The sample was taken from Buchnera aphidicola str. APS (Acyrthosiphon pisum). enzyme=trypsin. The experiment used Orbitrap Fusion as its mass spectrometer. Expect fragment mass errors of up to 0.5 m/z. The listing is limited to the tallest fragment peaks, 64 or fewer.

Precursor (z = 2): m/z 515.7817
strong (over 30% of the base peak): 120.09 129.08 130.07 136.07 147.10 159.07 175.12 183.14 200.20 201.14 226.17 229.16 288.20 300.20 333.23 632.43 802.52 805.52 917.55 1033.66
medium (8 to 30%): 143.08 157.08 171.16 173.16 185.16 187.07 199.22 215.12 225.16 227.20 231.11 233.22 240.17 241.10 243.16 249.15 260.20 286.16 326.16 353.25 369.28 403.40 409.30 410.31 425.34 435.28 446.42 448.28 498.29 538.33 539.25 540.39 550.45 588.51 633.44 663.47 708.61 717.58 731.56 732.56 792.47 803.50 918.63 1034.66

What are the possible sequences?
1) IDAVALDWK | near certain, 99%

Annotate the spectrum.
y1 (147.10), y2 (333.23), y3 (448.28), y5 (632.43), y6 (731.56), y7 (802.52), y8 (917.55), b2 (229.16), b3 (300.20), y1-H2O (129.08), a2 (201.14), imm(W) (159.07), y5 13C (633.44), y8 13C (918.63)

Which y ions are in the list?
y1, y2, y3, y5, y6, y7 and y8.

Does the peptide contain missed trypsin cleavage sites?
The peptide contains none.

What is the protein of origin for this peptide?
Cytochrome bo(3) ubiquinol oxidase subunit 2 (cyoA, P57544), residues 120 to 128.